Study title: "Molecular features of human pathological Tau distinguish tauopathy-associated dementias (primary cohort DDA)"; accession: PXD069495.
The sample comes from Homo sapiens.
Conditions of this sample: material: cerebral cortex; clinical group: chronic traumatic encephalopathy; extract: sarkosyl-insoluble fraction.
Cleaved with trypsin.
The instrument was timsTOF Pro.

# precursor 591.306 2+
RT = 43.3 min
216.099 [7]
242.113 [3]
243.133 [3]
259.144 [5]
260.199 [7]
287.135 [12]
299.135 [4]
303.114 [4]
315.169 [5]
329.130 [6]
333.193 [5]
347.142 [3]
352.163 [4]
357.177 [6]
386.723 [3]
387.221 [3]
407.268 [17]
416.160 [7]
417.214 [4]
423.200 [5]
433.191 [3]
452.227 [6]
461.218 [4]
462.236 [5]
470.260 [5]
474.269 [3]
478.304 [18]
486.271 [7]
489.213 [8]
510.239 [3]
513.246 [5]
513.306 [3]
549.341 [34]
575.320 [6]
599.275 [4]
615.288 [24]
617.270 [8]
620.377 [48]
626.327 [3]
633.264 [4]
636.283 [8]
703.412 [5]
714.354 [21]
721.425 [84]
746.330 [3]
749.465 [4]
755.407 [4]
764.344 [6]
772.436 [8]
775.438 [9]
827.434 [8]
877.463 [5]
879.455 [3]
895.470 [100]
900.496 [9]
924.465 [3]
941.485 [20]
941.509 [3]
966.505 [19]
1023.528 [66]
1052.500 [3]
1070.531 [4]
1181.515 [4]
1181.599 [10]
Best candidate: SAGAC(+71.04)TAAAFLK
Estimated confidence: near certain
PTMs: propionamide on C5
Calculated mass: 1180.5910 Da
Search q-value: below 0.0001
Organism: Homo sapiens
Neutral mass: 1180.597 Da
Fragment matches:
216.099	b3
260.199	y2
287.135	b4
303.114	internal GAC(+71.04)
315.169	internal TAAA
407.268	y3
478.304	y4
549.341	y5
620.377	y6
633.264	b7
703.412	y7-H2O
721.425	y7
877.463	y8-H2O
895.470	y8
966.505	y9
1023.528	y10
1181.599	p